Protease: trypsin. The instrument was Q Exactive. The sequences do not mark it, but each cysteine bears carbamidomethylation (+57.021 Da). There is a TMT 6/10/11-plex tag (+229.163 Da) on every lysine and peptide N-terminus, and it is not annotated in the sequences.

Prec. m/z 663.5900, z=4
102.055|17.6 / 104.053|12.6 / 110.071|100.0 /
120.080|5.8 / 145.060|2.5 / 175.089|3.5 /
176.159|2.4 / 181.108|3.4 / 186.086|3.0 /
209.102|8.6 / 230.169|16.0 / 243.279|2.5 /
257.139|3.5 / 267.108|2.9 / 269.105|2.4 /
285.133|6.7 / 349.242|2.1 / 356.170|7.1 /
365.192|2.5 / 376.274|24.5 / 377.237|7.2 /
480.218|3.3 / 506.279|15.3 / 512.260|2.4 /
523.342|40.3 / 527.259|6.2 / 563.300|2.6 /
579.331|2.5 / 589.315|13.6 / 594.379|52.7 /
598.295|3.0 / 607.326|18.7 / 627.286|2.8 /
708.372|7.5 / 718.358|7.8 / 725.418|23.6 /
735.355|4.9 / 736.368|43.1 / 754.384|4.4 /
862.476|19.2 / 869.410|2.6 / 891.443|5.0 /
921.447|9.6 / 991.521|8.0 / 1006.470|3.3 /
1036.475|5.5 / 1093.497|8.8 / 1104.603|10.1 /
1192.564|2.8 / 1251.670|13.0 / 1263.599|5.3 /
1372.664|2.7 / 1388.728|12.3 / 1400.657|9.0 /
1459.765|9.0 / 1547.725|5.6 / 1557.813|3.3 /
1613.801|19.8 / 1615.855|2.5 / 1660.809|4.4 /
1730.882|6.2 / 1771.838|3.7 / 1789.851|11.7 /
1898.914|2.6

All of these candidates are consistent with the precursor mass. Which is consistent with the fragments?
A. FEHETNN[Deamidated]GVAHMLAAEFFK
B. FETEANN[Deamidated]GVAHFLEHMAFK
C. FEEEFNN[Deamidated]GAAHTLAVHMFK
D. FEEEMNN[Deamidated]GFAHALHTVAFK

The peptide is FETEANN[Deamidated]GVAHFLEHMAFK (B).

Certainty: very high, 99%
Annotated peaks: 102.055 (E immonium), 104.053 (M immonium), 110.071 (H immonium), 120.080 (F immonium), 181.108 (internal AH-28), 186.086 (internal AN), 209.102 (internal AH), 230.169 (intact tag), 257.139 (internal HF-28), 267.108 (internal EH), 269.105 (internal HM), 285.133 (internal HF), 349.242 (a1), 356.170 (internal AHF), 365.192 (internal GVAH), 376.274 (y1), 377.237 (b1), 506.279 (b2), 523.342 (y2), 527.259 (internal HFLE), 579.331 (a3), 589.315 (b3-18), 594.379 (y3), 607.326 (b3), 708.372 (a4), 718.358 (b4-18), 725.418 (y4), 736.368 (b4), 862.476 (y5), 921.447 (b6), 991.521 (y6), 1036.475 (b7), 1093.497 (b8), 1104.603 (y7), 1192.564 (b9), 1251.670 (y8), 1263.599 (b10), 1372.664 (a11), 1388.728 (y9), 1400.657 (b11), 1459.765 (y10), 1547.725 (b12), 1615.855 (y12), 1660.809 (b13), 1730.882 (y13), 1771.838 (b14-18), 1789.851 (b14)